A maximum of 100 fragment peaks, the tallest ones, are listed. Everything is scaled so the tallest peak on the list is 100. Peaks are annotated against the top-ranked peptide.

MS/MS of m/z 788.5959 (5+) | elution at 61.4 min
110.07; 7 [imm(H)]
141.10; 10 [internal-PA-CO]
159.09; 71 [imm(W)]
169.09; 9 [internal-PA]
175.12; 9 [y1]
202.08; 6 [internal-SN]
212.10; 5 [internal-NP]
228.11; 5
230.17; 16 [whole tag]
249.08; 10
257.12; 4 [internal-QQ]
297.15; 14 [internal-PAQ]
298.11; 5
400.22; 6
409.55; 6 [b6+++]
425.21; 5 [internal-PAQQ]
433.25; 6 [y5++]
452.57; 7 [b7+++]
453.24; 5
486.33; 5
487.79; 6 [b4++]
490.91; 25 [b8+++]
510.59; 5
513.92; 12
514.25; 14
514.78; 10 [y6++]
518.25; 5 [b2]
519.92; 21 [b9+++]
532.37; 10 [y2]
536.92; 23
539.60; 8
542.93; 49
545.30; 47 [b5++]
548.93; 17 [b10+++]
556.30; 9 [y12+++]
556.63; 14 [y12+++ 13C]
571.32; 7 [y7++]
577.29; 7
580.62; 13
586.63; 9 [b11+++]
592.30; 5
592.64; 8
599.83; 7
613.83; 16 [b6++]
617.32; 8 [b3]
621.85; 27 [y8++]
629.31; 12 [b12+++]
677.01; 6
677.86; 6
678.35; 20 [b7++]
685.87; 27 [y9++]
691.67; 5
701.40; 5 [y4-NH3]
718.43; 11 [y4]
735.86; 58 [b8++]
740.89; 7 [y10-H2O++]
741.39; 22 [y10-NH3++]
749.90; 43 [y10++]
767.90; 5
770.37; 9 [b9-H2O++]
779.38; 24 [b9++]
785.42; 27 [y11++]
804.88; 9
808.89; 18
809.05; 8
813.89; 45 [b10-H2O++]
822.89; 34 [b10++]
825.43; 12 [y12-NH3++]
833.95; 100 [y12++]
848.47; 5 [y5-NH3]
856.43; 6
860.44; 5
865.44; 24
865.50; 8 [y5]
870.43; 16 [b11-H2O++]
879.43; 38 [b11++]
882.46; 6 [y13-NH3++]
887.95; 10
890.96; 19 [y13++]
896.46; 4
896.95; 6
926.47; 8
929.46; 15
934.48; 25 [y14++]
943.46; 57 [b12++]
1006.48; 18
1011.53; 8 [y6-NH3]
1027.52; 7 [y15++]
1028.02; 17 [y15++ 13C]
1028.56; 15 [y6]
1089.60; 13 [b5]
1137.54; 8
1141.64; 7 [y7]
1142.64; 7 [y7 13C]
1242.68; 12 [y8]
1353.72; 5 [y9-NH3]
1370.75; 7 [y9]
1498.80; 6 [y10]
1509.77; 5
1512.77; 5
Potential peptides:
1) [TMT6plex]-C[Carbamidomethyl]QVK[TMT6plex]DHEDSSLQWSNPAQQTLYFGEK[TMT6plex]R (almost certain, 99%)
Modifications: a TMT 6/10/11-plex tag on the N-terminus, carbamidomethylation on C1, a TMT 6/10/11-plex tag on K4 and a TMT 6/10/11-plex tag on K26
Error: -14.2 ppm
Backbone bonds with an ion: 24 of 26
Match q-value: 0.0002
Species: Mus musculus
Measured neutral mass: 3937.943 Da
Residues the ladder does not order: C1-Q2, G24-E25

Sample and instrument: The specimen is from Mus musculus. The protease used was trypsin. MS instrument: Orbitrap Exploris 240 | fragmentation: HCD.